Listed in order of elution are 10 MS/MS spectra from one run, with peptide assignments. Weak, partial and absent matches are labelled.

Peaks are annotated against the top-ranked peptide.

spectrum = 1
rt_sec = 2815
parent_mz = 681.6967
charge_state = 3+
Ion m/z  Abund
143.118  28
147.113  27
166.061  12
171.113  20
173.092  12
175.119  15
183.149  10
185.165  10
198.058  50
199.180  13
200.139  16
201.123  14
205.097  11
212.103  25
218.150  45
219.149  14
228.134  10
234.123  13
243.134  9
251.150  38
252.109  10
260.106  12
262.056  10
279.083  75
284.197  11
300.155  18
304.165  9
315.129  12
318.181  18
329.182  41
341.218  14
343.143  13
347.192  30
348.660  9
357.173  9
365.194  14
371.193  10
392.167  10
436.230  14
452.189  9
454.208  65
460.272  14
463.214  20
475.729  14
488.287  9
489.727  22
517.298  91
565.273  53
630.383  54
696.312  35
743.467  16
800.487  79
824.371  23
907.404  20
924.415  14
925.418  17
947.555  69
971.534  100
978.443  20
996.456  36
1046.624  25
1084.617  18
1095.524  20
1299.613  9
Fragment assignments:
mz,ion
147.11,y1 +K
218.15,y2 +A
347.19,y3 +E
460.27,y4 +I
517.30,y5 +G
630.38,y6 +L
743.47,y7 +I
800.49,y8 +G
947.56,y9 +F
1046.62,y10 +V
251.15,b2 +IH
365.19,b3 +N
436.23,b4 +A
565.27,b5 +E
696.31,b6 +M
348.66,b6 2+
824.37,b7 +Q
925.42,b8 +T
463.21,b8 2+
996.46,b9 +A
1095.52,b10 +V
1299.61,b12 +FG
200.14,y2-H2O
201.12,y2-NH3
329.18,y3-H2O
907.40,b8-H2O
454.21,b8-H2O 2+
978.44,b9-H2O
489.73,b9-H2O 2+
143.12,int(AV-CO)
171.11,int(AV)
173.09,int(TA)
205.10,int(FG)
243.13,int(IE)
252.11,int(HN)
260.11,int(MQ)
284.20,int(GIL)
300.16,int(GIE)
304.17,int(VFG)
315.13,int(NAE)
318.18,int(AVF)
341.22,int(GILG)
371.19,int(GIEA)
452.19,int(HNAE)
Peptide matches:
* IHNAEMQTAVFGILGIEAK as its M+1 isotope (near certain, 99%)

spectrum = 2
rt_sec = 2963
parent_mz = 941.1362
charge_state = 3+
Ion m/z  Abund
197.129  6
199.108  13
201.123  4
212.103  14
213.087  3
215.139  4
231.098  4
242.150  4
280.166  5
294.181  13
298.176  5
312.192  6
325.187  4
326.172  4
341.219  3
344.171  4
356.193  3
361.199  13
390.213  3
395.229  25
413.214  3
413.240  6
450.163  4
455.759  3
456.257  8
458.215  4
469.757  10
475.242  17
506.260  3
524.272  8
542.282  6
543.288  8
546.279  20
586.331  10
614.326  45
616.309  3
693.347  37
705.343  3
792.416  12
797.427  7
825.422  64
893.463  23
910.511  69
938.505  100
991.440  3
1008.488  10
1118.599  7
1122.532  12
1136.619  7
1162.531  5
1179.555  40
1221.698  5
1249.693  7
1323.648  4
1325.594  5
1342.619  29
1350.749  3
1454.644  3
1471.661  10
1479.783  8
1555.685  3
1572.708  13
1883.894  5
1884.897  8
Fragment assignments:
mz,ion
361.20,y2 +WR
475.24,y3 +N
546.28,y4 +A
693.35,y5 +F
792.42,y6 +V
893.46,y7 +T
1008.49,y8 +D
1122.53,y9 +N
1179.56,y10 +G
1342.62,y11 +Y
1471.66,y12 +E
1572.71,y13 +T
1883.89,y16 +PTL
456.26,b3 +[Carbamidomethyl]-RLE
543.29,b4 +S
614.33,b5 +A
356.19,b6 2+ +P
825.42,b7 +N
413.21,b7 2+
938.51,b8 +I
469.76,b8 2+
1249.69,b11 +PTL
1350.75,b12 +T
1479.78,b13 +E
344.17,y2-NH3
458.22,y3-NH3
1162.53,y10-NH3
1325.59,y11-NH3
1454.64,y12-NH3
1555.69,y13-NH3
1118.60,b10-H2O
586.33,a5
797.43,a7
910.51,a8
1221.70,a11
197.13,int(TL-H2O)
199.11,int(PT)
201.12,int(TV)
212.10,int(PN)
213.09,int(TE-H2O)
215.14,int(TL)
231.10,int(TE)
294.18,int(IPT-H2O)
312.19,int(IPT)
325.19,int(PNI)
413.24,int(PTLT)
450.16,int(YGND)
542.28,int(PTLTE)
705.34,int(PTLTEY)
1884.90,y16 M+1
Peptide matches:
* [Carbamidomethyl]-RLESAPNIPTLTEYGNDTVFANWR (likely, 70%)

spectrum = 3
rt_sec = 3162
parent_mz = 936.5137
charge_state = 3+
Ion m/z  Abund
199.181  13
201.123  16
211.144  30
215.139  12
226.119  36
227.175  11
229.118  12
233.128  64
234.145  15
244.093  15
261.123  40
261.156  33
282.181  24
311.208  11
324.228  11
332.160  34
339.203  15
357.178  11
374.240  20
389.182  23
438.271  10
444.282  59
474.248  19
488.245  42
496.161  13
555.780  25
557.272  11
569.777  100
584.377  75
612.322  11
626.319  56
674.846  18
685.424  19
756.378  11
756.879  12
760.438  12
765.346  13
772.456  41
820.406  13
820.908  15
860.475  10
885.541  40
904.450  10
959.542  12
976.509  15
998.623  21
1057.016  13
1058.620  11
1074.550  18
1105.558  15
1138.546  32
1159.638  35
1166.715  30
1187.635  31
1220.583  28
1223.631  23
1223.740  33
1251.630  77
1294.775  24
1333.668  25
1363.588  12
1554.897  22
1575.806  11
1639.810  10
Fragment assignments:
mz,ion
261.16,y2 +NK
374.24,y3 +L
584.38,y5 +PL
685.42,y6 +T
772.46,y7 +S
885.54,y8 +L
998.62,y9 +L
1166.72,y11 +PA
1223.74,y12 +G
1294.78,y13 +A
1554.90,y15 +PY
976.51,b8
226.12,int(AGP)
282.18,int(PAL)
324.23,int(PLL)
332.16,int(PYA)
339.20,int(GPAL)
389.18,int(PYAG)
438.27,int(PLLN)
557.27,int(PYAGPA)
Peptide matches:
* MNNHIRPLYIPYAGPALLSTPLLNK as its M+1 isotope (toss-up, 55%)
* MN[Deamidated]NHIRPLYIPYAGPALLSTPLLNK (long shot, 20%)
* MNN[Deamidated]HIRPLYIPYAGPALLSTPLLNK (long shot, 15%)
Deamidation and a 13C precursor both add about 1 Da.

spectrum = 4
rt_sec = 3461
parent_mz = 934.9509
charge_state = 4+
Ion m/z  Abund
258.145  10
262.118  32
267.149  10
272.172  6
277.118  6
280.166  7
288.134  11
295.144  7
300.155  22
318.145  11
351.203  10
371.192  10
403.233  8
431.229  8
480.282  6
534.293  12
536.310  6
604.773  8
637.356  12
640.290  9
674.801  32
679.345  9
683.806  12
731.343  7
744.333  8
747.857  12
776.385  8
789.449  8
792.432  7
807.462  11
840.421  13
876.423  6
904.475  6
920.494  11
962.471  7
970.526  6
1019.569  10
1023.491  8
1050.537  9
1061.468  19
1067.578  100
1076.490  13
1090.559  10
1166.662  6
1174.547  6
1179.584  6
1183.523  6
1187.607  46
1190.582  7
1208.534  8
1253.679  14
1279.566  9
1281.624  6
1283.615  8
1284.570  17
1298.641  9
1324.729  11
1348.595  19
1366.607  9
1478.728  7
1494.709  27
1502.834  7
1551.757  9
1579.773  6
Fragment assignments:
mz,ion
789.45,y7
904.48,y8 +D
1187.61,y10 +PW
1478.73,y12 +YQ
1579.77,y13 +T
962.47,y17 2+
1298.64,y11-NH3
280.17,b3-H2O
480.28,b5-H2O
Peptide matches:
* TVPTVSIDNYGEIFFEDSAATYQPWDSEQLKGK as its M+1 isotope (toss-up, 60%)

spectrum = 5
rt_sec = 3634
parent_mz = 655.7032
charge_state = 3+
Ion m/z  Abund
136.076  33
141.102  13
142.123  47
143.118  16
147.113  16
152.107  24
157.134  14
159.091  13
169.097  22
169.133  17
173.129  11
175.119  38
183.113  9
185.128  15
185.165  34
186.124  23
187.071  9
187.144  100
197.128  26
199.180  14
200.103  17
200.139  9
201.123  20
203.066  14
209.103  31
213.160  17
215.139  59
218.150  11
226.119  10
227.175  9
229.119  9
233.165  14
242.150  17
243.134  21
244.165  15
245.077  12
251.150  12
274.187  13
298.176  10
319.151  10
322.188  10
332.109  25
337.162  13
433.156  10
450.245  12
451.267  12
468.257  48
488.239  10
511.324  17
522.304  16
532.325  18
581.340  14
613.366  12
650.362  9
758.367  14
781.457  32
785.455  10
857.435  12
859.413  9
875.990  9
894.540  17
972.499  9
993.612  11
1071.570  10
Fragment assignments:
mz,ion
468.26,y4
581.34,y5 +I
781.46,y7 +SL
894.54,y8 +I
993.61,y9 +V
875.99,y15 2+
215.14,b2 +LT
972.50,b8
1071.57,b9 +V
242.15,y2-H2O
243.13,y2-NH3
450.25,y4-H2O
226.12,y4-NH3 2+
197.13,b2-H2O
187.14,a2
322.19,int(IHA)
332.11,int(SDE)
337.16,int(HAQ)
433.16,int(TSDE)
451.27,int(SLIH)
Peptide matches:
* LTSDEIK[Carbamidomethyl]QVISLIHAQL (long shot, 30%)

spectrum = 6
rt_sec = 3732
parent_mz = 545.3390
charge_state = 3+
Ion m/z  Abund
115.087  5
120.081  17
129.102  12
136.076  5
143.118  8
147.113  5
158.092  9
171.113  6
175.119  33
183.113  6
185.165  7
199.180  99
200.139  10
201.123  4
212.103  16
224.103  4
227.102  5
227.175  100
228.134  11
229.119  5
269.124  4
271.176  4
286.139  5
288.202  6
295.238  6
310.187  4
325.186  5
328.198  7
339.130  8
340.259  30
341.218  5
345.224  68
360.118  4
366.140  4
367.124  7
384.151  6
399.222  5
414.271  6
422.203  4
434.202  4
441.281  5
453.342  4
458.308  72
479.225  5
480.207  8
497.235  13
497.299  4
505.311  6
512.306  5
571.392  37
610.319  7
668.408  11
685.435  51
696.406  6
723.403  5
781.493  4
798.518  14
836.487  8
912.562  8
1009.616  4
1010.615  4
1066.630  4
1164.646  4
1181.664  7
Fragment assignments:
mz,ion
175.12,y1 +R
288.20,y2 +L
345.22,y3 +G
458.31,y4 +L
571.39,y5 +L
685.44,y6 +N
798.52,y7 +L
912.56,y8 +N
1009.62,y9 +P
505.31,y9 2+
1066.63,y10 +G
1181.66,y11 +N[Deamidated]
227.18,b2 +IL
340.26,b3 +I
453.34,b4 +L
836.49,b8
158.09,y1-NH3
271.18,y2-NH3
328.20,y3-NH3
441.28,y4-NH3
668.41,y6-NH3
781.49,y7-NH3
1164.65,y11-NH3
199.18,a2
143.12,int(LG-CO)
171.11,int(LG)
200.14,int(NL-CO)
201.12,int(LN[Deamidated]-CO)
212.10,int(PN)
228.13,int(NL)
229.12,int(LN[Deamidated])
269.12,int(GPN)
286.14,int(LN[Deamidated]G)
325.19,int(PNL)
341.22,int(LNL)
384.15,int(N[Deamidated]GPN)
399.22,int(ILN[Deamidated]G)
1010.62,y9 M+1
Peptide matches:
* ILILN[Deamidated]GPNLNLLGLR (near certain, 98%)

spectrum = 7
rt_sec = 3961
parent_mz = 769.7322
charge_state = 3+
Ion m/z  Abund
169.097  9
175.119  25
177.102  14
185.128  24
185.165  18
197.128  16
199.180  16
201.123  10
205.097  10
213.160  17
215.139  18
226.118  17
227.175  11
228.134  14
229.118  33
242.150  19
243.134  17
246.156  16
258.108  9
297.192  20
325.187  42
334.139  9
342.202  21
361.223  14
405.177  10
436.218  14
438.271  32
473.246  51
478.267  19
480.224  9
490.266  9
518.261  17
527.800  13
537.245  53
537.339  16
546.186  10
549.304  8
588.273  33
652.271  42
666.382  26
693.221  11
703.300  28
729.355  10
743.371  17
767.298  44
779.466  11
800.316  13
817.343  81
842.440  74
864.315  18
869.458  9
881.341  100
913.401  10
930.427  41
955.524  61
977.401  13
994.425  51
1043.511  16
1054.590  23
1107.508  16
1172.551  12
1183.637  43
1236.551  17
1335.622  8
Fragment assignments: none
Peptide matches: none found

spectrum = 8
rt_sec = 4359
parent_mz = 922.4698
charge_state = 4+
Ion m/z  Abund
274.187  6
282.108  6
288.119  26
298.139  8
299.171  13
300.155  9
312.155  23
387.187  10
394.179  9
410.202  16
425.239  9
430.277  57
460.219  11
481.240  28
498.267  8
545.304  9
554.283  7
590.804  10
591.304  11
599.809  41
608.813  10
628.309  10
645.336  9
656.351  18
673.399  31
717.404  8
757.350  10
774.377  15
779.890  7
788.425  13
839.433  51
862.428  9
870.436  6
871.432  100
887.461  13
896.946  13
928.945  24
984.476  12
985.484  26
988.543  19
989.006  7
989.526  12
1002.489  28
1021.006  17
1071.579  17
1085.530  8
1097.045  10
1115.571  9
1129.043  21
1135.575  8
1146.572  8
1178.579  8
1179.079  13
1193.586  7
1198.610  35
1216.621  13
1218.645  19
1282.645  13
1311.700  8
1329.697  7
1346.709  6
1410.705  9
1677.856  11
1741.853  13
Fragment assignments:
mz,ion
274.19,y2 +VR
430.28,y4 +GV
545.30,y5 +D
673.40,y6 +K
788.43,y7 +D
988.54,y9 +SL
1135.58,y10 +M[Oxidation]
1282.65,y11 +F
1410.71,y12 +Q
1741.85,y15 +PSF
871.43,y15 2+
928.95,y16 2+ +D
985.48,y17 2+ +I
1021.01,y18 2+ +A
1085.53,y19 2+ +E
1129.04,y20 2+ +S
1178.58,y21 2+ +V
299.17,b3 +QIG
498.27,b5 +QA
645.34,b6 +F
774.38,b7 +E
887.46,b8 +L
1002.49,b9 +D
1115.57,b10 +L
1216.62,b11 +T
1329.70,b12 +L
1071.58,y10-CH4SO
1218.65,y11-CH4SO
1346.71,y12-CH4SO
1677.86,y15-CH4SO
839.43,y15-CH4SO 2+
862.43,y15-H2O 2+
896.95,y16-CH4SO 2+
989.01,y18-CH4SO 2+
1097.05,y20-CH4SO 2+
1146.57,y21-CH4SO 2+
410.20,b4-NH3
481.24,b5-NH3
628.31,b6-NH3
757.35,b7-NH3
870.44,b8-NH3
984.48,b9-H2O
1198.61,b11-H2O
1311.70,b12-H2O
288.12,int(SEA)
300.16,int(AID)
387.19,int(VSEA)
460.22,int(PSFQ)
1179.08,y21 2+ M+1
Peptide matches:
* QIGQAFELDLTLVSEAIDPSFQFM[Oxidation]SLDKDGVVR as its M+2 isotope (near certain, 99%)

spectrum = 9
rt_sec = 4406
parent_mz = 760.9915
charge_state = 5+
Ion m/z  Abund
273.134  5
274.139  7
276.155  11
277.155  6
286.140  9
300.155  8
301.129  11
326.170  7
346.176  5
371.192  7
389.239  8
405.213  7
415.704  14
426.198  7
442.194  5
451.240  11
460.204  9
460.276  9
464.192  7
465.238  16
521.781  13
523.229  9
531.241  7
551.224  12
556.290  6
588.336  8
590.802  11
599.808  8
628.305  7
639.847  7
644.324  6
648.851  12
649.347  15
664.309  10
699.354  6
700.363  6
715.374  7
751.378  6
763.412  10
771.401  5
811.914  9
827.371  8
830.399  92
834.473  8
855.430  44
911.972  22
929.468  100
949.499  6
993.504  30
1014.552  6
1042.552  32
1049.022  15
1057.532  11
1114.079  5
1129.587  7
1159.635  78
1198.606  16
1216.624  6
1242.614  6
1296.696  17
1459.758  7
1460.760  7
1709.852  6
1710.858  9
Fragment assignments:
mz,ion
276.16,y2 +EK
389.24,y3 +L
460.28,y4 +A
588.34,y5 +Q
834.47,y7 +FV
949.50,y8 +D
1159.64,y10 +PL
1296.70,y11 +H
648.85,y11 2+
1459.76,y12 +Y
811.91,y13 2+ +Y
1709.85,y14 +S
855.43,y14 2+
911.97,y15 2+ +I
993.50,y16 2+ +Y
1057.53,y17 2+ +Q
1114.08,y18 2+ +L
1242.61,y21 2+ +ADA
715.37,b6
830.40,b7 +D
415.70,b7 2+
929.47,b8 +V
465.24,b8 2+
1042.55,b9 +I
521.78,b9 2+
1129.59,b10 +S
1216.62,b11 +S
751.38,b14 2+ +VAD
639.85,y11-H2O 2+
1049.02,y17-NH3 2+
556.29,b10-H2O 2+
1198.61,b11-H2O
599.81,b11-H2O 2+
649.35,b12-H2O 2+
1014.55,a9
273.13,int(YH-CO)
274.14,int(SSV)
277.16,int(YI)
286.14,int(VAD)
300.16,int(DAL)
301.13,int(YH)
326.17,int(PLD)
371.19,int(ADAL)
405.21,int(LQY)
464.19,int(YYH)
551.22,int(SYYH)
700.36,int(PLDFVQ)
1460.76,y12 M+1
1710.86,y14 M+1
Peptide matches:
* TTIRNEDVISSVADALQYISYYHPLDFVQALEK as its M+2 isotope (near certain, 99%)

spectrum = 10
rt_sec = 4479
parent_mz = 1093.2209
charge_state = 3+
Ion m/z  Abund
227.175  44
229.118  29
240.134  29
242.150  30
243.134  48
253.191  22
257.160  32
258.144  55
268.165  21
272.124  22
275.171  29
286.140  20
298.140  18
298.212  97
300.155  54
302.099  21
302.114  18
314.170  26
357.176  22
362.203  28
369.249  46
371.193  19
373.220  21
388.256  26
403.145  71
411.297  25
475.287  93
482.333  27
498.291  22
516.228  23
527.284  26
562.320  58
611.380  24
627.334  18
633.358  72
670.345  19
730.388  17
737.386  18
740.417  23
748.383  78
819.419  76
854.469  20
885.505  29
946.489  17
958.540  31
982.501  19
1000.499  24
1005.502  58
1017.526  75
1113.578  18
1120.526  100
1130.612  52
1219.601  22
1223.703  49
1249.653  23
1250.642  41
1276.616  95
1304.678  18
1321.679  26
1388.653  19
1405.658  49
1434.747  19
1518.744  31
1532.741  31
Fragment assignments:
mz,ion
275.17,y2 +QK
388.26,y3 +L
475.29,y4 +S
562.32,y5 +S
633.36,y6 +A
748.38,y7 +D
819.42,y8 +A
1005.50,y9 +W
1120.53,y10 +D
1219.60,y11 +V
1276.62,y12 +G
1405.66,y13 +E
1518.74,y14 +L
298.21,b3 +ALI
411.30,b4 +L
482.33,b5 +A
611.38,b6 +E
740.42,b7 +E
854.47,b8 +N
1017.53,b9 +Y
1130.61,b10 +I
1532.74,b14
257.16,y2-H2O
258.14,y2-NH3
1000.50,b9-NH3
1113.58,b10-NH3
227.18,int(LI)
229.12,int(DI)
242.15,int(LQ)
243.13,int(LE)
272.12,int(GVD)
286.14,int(EGV)
300.16,int(LEG)
302.10,int(ADD)
302.11,int(DW)
314.17,int(LAE)
403.15,int(TADD)
Peptide matches:
* ALILAEENYITADDILLEGVDWADASSLQK as its M+1 isotope (near certain, 99%)

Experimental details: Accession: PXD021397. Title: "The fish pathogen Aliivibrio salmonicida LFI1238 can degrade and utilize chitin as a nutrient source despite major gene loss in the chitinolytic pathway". Species: Aliivibrio salmonicida LFI1238. Experimental condition: strain: LFI1238; medium: minimal medium with 1% beta-chitin as sole carbon source; time: mid-exponential phase. For digestion, trypsin was used. Instrument = Q Exactive; fragmentation = HCD.